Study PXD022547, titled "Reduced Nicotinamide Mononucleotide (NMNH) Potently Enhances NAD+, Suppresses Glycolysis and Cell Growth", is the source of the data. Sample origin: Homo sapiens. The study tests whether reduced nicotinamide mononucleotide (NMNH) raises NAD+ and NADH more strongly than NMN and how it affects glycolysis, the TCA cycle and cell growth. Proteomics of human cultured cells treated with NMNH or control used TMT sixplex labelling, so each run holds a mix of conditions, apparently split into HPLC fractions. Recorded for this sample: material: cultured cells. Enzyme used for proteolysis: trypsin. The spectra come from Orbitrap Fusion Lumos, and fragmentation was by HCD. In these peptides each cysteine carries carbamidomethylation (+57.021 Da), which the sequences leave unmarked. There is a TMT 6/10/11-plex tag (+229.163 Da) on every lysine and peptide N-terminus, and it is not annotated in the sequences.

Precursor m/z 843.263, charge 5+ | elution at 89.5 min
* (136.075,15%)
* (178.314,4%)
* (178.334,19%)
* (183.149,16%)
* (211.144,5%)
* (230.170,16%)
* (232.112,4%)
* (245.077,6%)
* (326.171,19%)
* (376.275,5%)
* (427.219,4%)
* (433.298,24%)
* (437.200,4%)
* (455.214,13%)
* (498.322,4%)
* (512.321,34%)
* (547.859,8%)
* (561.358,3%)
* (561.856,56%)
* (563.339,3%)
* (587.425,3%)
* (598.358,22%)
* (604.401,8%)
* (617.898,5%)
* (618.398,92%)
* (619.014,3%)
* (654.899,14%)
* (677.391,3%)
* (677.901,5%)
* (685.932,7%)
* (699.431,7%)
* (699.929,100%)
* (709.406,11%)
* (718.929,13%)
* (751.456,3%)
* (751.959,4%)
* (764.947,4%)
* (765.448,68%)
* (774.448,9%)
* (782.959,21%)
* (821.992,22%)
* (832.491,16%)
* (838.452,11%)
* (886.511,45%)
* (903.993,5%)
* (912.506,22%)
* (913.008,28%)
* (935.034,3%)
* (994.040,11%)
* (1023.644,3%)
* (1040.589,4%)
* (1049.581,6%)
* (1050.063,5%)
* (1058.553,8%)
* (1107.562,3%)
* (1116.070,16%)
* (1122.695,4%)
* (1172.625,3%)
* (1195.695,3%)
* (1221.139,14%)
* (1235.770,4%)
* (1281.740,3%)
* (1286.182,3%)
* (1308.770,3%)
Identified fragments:
y1: 376.28
y2: 433.30
y4: 709.41
y5: 838.45
y6: 1195.70
y6 2+: 598.36
y7 2+: 654.90
y8 2+: 718.93
y9 2+: 782.96
y10 2+: 832.49
y11 2+: 912.51
y12 2+: 994.04
y13 2+: 1058.55
y14 2+: 1116.07
y15 2+: 1172.63
y16 2+: 1221.14
b1: 587.43
b5: 1023.64
b5 2+: 512.32
b6: 1122.70
b6 2+: 561.86
b7 2+: 618.40
b8 2+: 699.93
b9 2+: 765.45
b10 2+: 821.99
b11 2+: 886.51
b12 2+: 935.03
y9-NH3 2+: 774.45
y11-NH3 2+: 903.99
y14-NH3 2+: 1107.56
b14-NH3 2+: 1040.59
int(PI-CO): 183.15
int(PI): 211.14
int(DE): 245.08
int(PID): 326.17
int(EPID): 455.21
Y immonium: 136.08
cleaved tag: 230.17
y11 2+ iso1: 913.01
Top hit: KHGLEVIYMIEPIDEYCVQQLKEFEGK, probability 99%
Mods: only the fixed ones; Chemical formula: C181[13C]16H311N39[15N]4O53S2; Species: Homo sapiens; Order not shown by the fragments: H2-E5, F24-E25